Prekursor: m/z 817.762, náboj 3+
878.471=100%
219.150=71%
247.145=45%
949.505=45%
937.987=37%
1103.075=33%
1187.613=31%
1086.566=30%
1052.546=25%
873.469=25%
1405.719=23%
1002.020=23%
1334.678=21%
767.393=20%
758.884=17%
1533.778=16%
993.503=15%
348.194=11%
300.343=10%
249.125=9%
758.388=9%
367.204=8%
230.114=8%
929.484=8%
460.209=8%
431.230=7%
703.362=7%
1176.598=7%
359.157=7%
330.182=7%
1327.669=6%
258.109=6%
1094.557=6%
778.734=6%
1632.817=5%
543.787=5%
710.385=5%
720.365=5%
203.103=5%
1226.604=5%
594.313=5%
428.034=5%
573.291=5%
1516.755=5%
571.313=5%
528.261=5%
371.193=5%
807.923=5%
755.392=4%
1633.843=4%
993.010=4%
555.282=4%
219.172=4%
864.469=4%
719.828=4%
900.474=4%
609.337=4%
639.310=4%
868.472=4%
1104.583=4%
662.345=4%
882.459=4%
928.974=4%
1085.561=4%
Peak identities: 203.103 TT internal, 219.150 a2, 230.114 TQ internal, 247.145 b2, 249.125 FT internal, 258.109 QE internal, 330.182 b3-H2O, 348.194 b3, 359.157 TQE internal, 367.204 y3, 371.193 QEL internal, 431.230 b4-H2O, 543.787 y10++, 594.313 y11++, 609.337 y5, 703.362 y13++, 710.385 y6, 758.388 y14-H2O++, 758.884 y14-NH3++, 767.393 y14++, 807.923 y15-H2O++, 864.469 y16-H2O++, 873.469 y16++, 878.471 y8, 900.474 b8-H2O, 929.484 y17-NH3++, 937.987 y17++, 949.505 y9, 993.010 y18-H2O++, 993.503 y18-NH3++, 1002.020 y18++, 1052.546 y19++, 1086.566 y10, 1094.557 y20-NH3++, 1103.075 y20++, 1176.598 y21++, 1187.613 y11, 1334.678 y12, 1405.719 y13, 1516.755 y14-NH3, 1533.778 y14
Top hit: VFTTQELVQAFTHAPATLEADR[Label:13C(6)]
Certainty: 0.99
PTMs: a heavy SILAC label on R22
Protein match: Activator of 90 kDa heat shock protein ATPase homolog 1 (AHSA1, O95433)
Location: 225-246
Taxon: Homo sapiens
Stretches of unproven order: L7-V8, P15-A16, L18-E19, A20-R22

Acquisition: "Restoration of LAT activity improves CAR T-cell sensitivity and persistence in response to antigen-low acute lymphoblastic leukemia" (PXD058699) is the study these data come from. Organism: Homo sapiens. Sample conditions: strain: Jurkat (CD22BBz CAR clone) co-incubated with NALM6; material: cells; time: 15 min co-incubation; extract: phosphopeptides (TiO2 and Fe-NTA enrichment); fraction: high pH fraction 11. Protein cleavage by trypsin. For these measurements the instrument was Q Exactive HF-X and fragmentation was done by HCD.